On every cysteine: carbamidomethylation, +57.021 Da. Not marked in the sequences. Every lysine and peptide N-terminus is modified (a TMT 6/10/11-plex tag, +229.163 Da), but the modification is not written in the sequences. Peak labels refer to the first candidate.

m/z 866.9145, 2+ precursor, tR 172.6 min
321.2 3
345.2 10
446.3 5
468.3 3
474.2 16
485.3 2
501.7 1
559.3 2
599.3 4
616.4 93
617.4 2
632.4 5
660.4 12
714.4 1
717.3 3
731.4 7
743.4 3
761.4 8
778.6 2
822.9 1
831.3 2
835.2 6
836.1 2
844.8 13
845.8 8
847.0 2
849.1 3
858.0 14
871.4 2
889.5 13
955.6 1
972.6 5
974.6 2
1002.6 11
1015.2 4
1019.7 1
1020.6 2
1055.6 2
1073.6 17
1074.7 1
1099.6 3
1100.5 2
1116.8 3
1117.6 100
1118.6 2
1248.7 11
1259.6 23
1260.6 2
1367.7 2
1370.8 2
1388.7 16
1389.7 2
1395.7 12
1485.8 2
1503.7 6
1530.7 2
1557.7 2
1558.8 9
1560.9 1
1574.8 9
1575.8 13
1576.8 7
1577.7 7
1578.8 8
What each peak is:
485.3	y3 +FYR
616.4	y4 +M
731.4	y5 +D
972.6	y7 +QL
1073.6	y8 +T
1259.6	y9 +W
1388.7	y10 +E
345.2	b1 +D
474.2	b2 +E
660.4	b3 +W
761.4	b4 +T
889.5	b5 +Q
1002.6	b6 +L
1117.6	b7 +D
1248.7	b8 +M
1395.7	b9 +F
1558.8	b10 +Y
321.2	y2-NH3
468.3	y3-NH3
599.3	y4-NH3
1055.6	y8-H2O
1370.8	y10-H2O
743.4	b4-H2O
1099.6	b7-H2O
446.3	a2
632.4	a3
858.0	parent-H2O 2+
617.4	y4 M+1
1074.7	y8 M+1
1118.6	b7 M+1
1260.6	y9 M+1
1389.7	y10 M+1
Suggested sequence: DEWTQLDMFYR
Confidence in the match: almost certain, 99%
PTMs: only the fixed ones; Formula: C76[13C]4H114N17[15N]O23S; Monoisotopic mass: 1731.8129 Da; Error: +0.9 ppm; Matched intensity: 78%; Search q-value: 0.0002; From protein: L-aminoadipate-semialdehyde dehydrogenase-phosphopantetheinyl transferase (AASDHPPT, Q9NRN7); Residues: 165-175; Species: Homo sapiens; Observed mass: 1731.814 Da

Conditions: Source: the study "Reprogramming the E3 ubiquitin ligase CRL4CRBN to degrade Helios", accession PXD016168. The sample under study is from Homo sapiens. The sample: run type: fraction series; strain: Jurkat; material: cells; health: T-cell acute lymphoblastic leukemia cell line; time: 4 hours; tmt channels: vehicle (DMSO) x3, ALV1 1 µM, ALV2 1 µM; fraction: 16. The peptides come from proteins digested with trypsin. Instrument = Orbitrap Fusion Lumos; fragmentation = CID. Fragment m/z values are accurate only to about 0.5.